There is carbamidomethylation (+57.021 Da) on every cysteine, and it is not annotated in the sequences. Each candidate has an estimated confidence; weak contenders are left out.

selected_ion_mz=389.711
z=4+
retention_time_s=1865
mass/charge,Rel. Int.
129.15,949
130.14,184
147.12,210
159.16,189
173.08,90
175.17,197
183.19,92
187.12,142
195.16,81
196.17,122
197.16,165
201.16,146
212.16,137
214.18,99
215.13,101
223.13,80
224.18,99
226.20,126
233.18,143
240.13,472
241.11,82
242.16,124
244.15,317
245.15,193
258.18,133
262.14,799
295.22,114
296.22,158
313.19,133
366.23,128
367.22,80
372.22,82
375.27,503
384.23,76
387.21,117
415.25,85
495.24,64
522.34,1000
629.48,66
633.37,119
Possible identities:
  QLAAEVDAEKEKPK | 99%
Mods: none | Formula: C67H114N18O24 | Monoisotopic mass: 1554.8253 Da | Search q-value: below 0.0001 | Measured neutral mass: 1554.815 Da
Interpreted peaks: y1-H2O 129.15, y1 147.12, a2 214.18, b2-H2O 224.18, y2-H2O 226.20, b2 242.16, y2 244.15, b3-H2O 295.22, b3-NH3 296.22, b3 313.19, b4-H2O 366.23, y3 372.22, b4 384.23, y7++ or y11+++ 415.25, b5-H2O 495.24, y9++ 522.34, y5 629.48

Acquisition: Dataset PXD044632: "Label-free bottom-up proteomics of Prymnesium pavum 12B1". Source species: Prymnesium parvum. The sample: strain: 12B1; material: lyophilized cell pellet; extract: tryptic peptides (urea/SDS lysate). Proteins were proteolysed with trypsin. MS/MS on Orbitrap Fusion, fragmentation by HCD. Fragment m/z values are accurate only to about 0.5.